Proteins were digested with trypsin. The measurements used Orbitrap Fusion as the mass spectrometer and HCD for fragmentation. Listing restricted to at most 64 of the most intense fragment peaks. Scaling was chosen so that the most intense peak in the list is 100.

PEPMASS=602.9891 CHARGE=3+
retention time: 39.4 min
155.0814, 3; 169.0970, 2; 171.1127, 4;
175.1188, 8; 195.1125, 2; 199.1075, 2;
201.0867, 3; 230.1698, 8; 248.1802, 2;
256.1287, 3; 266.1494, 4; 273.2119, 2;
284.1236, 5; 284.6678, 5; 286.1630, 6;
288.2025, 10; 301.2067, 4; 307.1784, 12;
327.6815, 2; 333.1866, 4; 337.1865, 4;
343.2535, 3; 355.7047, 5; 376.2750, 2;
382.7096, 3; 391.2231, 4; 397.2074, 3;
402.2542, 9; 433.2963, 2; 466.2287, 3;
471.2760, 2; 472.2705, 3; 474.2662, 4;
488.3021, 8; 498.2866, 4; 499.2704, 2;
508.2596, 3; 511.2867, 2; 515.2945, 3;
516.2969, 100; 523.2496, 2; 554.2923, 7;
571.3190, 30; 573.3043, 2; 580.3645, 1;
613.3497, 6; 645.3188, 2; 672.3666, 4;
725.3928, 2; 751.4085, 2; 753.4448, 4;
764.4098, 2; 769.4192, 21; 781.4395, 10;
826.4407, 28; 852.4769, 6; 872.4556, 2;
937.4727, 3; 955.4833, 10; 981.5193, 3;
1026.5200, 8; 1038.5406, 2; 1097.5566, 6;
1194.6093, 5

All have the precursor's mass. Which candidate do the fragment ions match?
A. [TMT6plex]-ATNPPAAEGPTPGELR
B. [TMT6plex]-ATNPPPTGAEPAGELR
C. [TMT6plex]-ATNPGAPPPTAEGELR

A ([TMT6plex]-ATNPPAAEGPTPGELR). Per candidate, the matched b and y ions number 20 for A, 9 for B and 9 for C.

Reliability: 99%
Interpreted peaks:
mz,ion
175.1188,y1+ +R
288.2025,y2+ +L
474.2662,y4+ +GE
571.3190,y5+ +P
286.1630,y5++
672.3666,y6+ +T
769.4192,y7+ +P
826.4407,y8+ +G
955.4833,y9+ +E
1026.5200,y10+ +A
1097.5566,y11+ +A
1194.6093,y12+ +P
301.2067,b1+ +[TMT6plex]-A
402.2542,b2+ +T
516.2969,b3+ +N
613.3497,b4+ +P
781.4395,b6+ +PA
852.4769,b7+ +A
981.5193,b8+ +E
1038.5406,b9+ +G
554.2923,y5-NH3+
327.6815,y6-H2O++
751.4085,y7-H2O+
937.4727,y9-H2O+
498.2866,b3-H2O+
499.2704,b3-NH3+
764.4098,b6-NH3+
273.2119,a1+
488.3021,a3+
753.4448,a6+
155.0814,internal GP
169.0970,internal PA
171.1127,internal PT-CO
195.1125,internal PP
199.1075,internal PT
201.0867,internal AE
256.1287,internal GPT
266.1494,internal PPA
284.1236,internal EGP
337.1865,internal PPAA
397.2074,internal PGEL
466.2287,internal PPAAE
523.2496,internal PPAAEG
230.1698,cleaved tag